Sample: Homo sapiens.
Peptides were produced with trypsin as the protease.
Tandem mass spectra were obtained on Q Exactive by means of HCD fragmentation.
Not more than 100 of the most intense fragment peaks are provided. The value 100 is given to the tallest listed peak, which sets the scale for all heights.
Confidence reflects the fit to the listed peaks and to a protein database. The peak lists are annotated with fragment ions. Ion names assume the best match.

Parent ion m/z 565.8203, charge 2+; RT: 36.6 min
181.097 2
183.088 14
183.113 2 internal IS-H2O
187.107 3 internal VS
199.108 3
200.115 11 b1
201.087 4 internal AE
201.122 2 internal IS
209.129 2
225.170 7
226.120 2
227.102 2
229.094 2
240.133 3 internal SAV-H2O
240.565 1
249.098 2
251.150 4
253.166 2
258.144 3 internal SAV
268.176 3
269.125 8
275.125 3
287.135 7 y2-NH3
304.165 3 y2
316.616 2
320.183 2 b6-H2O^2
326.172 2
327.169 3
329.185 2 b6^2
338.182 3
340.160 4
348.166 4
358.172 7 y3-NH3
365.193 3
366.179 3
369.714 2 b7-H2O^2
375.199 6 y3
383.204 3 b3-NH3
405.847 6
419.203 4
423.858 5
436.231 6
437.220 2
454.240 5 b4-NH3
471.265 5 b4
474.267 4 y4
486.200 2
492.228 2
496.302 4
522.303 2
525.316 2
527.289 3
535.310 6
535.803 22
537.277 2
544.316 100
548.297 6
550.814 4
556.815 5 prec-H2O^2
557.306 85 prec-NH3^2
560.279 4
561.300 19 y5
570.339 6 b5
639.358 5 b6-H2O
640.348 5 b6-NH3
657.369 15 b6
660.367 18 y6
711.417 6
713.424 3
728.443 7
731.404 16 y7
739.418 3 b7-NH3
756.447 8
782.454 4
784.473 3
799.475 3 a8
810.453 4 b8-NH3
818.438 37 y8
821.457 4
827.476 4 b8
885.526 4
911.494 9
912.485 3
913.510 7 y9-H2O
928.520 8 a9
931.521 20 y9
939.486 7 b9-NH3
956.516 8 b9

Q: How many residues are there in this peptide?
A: Residues: 10.

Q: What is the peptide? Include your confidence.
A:
* (carb)-RISAVSVAER (high)

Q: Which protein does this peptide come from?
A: ATP-dependent RNA helicase A (DHX9, Q08211), residues 447 to 456.

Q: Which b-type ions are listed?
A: b1, b4, b5, b6, b8 and b9.

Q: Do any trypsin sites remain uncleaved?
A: 1 found, after R1.